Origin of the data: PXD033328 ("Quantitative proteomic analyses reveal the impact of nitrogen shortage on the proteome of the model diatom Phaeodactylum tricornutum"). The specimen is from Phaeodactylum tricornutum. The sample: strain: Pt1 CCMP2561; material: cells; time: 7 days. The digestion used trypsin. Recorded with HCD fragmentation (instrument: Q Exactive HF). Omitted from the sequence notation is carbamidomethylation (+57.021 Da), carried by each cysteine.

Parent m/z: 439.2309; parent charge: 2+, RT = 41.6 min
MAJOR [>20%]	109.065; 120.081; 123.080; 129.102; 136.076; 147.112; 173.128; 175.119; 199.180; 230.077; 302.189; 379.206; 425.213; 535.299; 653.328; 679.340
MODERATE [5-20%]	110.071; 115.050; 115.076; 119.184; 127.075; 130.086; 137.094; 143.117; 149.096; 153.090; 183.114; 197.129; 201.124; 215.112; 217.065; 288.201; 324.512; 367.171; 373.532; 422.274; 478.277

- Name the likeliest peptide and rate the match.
  GGDLGVFGR - 99%

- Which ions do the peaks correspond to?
  115.050: b_2, 120.081: imm(F), 175.119: y_1, 215.112: y_2-NH3, 230.077: b_3, 379.206: y_3, 478.277: y_4, 535.299: y_5

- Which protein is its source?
  peptidylprolyl isomerase (PTTT1_LOCUS12359, A0A8J9S5E3), residues 91 to 99.

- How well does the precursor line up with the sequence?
  Taking 439.2300 as the calculated m/z, the error equals +2.1 ppm.